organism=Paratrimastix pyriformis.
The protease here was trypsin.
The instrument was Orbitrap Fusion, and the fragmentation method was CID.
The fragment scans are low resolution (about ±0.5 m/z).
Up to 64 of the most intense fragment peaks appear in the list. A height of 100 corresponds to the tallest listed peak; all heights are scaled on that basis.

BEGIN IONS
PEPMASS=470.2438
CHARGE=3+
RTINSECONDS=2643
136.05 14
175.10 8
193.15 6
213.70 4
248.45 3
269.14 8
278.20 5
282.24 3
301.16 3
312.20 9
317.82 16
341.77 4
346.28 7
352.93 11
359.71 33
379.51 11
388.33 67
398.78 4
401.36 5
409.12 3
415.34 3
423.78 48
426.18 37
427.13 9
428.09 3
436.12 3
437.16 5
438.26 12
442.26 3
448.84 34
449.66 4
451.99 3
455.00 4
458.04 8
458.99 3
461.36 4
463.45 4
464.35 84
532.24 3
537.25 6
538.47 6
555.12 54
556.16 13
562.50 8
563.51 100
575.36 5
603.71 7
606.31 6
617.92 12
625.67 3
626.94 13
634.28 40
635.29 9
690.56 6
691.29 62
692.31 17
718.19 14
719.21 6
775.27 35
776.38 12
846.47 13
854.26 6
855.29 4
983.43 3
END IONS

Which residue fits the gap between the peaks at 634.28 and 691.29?
Gap 57.01: glycine (G), residue mass 57.02.

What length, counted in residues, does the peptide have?
Number of residues: 10.

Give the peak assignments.
immonium Y	136.05
y1	175.10
b1	301.16
y2	312.20
b4 2+	317.82
b5 2+	346.28
y5 2+	359.71
y6-H2O 2+ or y6-NH3 2+	379.51
y6 2+	388.33
y3-NH3	409.12
y7 2+	423.78
y3	426.18
y3 13C	427.13
a2	436.12
y4-H2O	537.25
y4	555.12
y4 13C	556.16
b3	563.51
b9 2+	617.92
b4	634.28
b4 13C	635.29
b5	691.29
b5 13C	692.31
y5	718.19
y5 13C	719.21
y6	775.27
y6 13C	776.38
y7	846.47
b6	854.26
b6 13C	855.29
b7	983.43

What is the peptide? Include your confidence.
(tmt)-AYVAGYENHR
Reliability: secure
Could also be: none